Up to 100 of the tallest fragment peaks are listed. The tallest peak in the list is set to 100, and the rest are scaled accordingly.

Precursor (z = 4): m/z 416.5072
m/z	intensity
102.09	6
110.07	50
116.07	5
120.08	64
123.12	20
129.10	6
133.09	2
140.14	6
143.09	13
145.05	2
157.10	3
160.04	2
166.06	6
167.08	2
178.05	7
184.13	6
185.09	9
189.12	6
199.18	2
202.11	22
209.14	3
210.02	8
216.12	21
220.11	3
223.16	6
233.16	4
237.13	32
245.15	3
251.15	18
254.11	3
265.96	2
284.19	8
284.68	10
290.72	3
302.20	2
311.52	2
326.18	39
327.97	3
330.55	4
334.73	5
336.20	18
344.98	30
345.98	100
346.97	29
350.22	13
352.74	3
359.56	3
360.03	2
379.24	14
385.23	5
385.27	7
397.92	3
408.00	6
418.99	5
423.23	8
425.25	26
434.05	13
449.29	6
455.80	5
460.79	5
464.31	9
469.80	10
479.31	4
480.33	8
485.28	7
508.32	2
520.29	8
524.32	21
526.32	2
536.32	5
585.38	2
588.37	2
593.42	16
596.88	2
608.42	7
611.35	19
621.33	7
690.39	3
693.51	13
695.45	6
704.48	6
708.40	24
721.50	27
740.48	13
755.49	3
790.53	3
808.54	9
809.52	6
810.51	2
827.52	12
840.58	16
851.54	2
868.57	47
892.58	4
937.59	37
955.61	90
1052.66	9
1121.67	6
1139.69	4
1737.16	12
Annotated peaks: y2+ +LG (189.12), y3+ +H (326.18), y4+ +V (425.25), y5+ +V (524.32), y6+ +S (611.35), y7+ +P (708.40), b5+ (608.42), b6+ +L (721.50), b7+ +F (868.57), b8+ +S (955.61), b9+ +P (1052.66), b10+ +S (1139.69), y7-H2O+ (690.39), b6-NH3+ (704.48), b6-NH3++ (352.74), b7-NH3+ (851.54), b8-H2O+ (937.59), b8-NH3++ (469.80), b10-H2O+ (1121.67), a6+ (693.51), a7+ (840.58), SP-CO internal (157.10), SP-H2O internal (167.08), SP internal (185.09), VH-CO internal (209.14), HL-CO internal (223.16), VH internal (237.13), HL internal (251.15), VVH internal (336.20), VHL internal (350.22), SVVH internal (423.23), VVHL internal (449.29), PRLL internal (480.33), PSVVH internal (520.29), PRLLLF internal (740.48), imm. H (110.07), imm. F (120.08)
Best match: KPRLLLFSPSVVHLG (confidence 0.99)
Elemental formula: C79H131N21O18
Precursor error: +1.0 ppm
Bonds covered: 9 of 14
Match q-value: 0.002

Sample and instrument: The sample is from Homo sapiens. Sample conditions: material: blood plasma; extract: acetonitrile precipitation and HLB solid-phase extraction (peptides). The samples were not digested with a protease. What were the spectra measured on? Q Exactive.